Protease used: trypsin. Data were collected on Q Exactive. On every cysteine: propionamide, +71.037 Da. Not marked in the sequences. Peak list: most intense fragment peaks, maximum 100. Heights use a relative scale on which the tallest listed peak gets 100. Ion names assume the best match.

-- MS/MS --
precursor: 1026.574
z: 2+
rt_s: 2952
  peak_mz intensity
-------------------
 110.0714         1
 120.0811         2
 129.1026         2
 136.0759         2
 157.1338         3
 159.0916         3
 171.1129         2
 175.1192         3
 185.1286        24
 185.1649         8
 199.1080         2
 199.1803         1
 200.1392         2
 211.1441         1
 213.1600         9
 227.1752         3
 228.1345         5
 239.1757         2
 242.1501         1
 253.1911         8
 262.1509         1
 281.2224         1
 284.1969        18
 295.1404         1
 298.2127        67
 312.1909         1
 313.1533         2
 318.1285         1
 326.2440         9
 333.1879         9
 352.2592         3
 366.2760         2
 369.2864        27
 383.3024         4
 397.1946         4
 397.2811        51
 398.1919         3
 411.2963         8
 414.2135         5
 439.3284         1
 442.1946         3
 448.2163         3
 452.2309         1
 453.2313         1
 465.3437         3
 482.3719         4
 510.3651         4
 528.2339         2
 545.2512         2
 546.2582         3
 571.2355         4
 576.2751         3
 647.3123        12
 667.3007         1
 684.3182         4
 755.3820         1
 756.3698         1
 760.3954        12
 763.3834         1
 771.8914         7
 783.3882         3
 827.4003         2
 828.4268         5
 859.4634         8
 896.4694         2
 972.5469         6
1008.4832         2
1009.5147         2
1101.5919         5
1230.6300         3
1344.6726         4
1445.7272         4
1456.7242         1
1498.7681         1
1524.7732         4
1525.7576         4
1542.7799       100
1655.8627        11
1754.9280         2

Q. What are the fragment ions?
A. 157.1338 is a2, 171.1129 is internal PT-CO, 175.1192 is y1, 185.1286 is b2, 185.1649 is internal LV-CO, 199.1080 is internal PT, 211.1441 is internal IP, 213.1600 is internal LV, 262.1509 is y2, 284.1969 is internal ALV, 295.1404 is internal PTN-H2O, 298.2127 is b3, 312.1909 is internal IPT, 313.1533 is internal PTN, 326.2440 is internal LVI, 333.1879 is y3, 369.2864 is a4, 397.2811 is b4, 442.1946 is internal PTNE, 448.2163 is y4, 482.3719 is a5, 510.3651 is b5, 571.2355 is internal PTNEE, 576.2751 is y5, 647.3123 is y6, 684.3182 is internal PTNEEL, 760.3954 is y7, 763.3834 is y14-NH3^2+, 771.8914 is y14^2+, 828.4268 is y15^2+, 859.4634 is y8, 972.5469 is y9, 1101.5919 is y10, 1230.6300 is y11, 1344.6726 is y12, 1445.7272 is y13, 1524.7732 is y14-H2O, 1525.7576 is y14-NH3, 1542.7799 is y14, 1655.8627 is y15, 1754.9280 is y16

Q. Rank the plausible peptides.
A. LALVIPTNEELVIAQDASR
Confidence: 99%

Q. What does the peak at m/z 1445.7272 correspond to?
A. The signal at m/z 1445.7272 is annotated y13: the last 13 residues (TNEELVIAQDASR), charge 1+.